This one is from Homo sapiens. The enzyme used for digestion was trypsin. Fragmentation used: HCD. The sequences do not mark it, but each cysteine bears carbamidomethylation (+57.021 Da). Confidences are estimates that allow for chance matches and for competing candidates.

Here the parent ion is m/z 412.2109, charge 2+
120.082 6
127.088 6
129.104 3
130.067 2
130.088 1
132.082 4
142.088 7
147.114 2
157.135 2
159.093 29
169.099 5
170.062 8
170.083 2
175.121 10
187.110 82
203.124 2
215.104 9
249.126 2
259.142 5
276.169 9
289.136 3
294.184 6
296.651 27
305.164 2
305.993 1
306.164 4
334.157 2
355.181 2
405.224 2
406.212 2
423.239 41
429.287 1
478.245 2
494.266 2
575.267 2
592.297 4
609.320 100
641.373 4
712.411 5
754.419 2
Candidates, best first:
1) DVWFTR - 0.90
Error: +5.8 ppm; Explained intensity: 82%; Bond coverage: 4 of 5; Taxon: Homo sapiens; Neutral mass: 822.407 Da; Residues the ladder does not order: D1-V2
Interpreted peaks: 120.082 [immonium F] | 159.093 [immonium W] | 175.121 [y1] | 187.110 [a2] | 215.104 [b2] | 249.126 [FT internal] | 259.142 [y2-NH3] | 276.169 [y2] | 296.651 [y4-NH3++] | 305.164 [y4++] | 306.164 [WF-CO internal] | 334.157 [WF internal] | 405.224 [y3-H2O] | 406.212 [y3-NH3] | 423.239 [y3] | 592.297 [y4-NH3] | 609.320 [y4]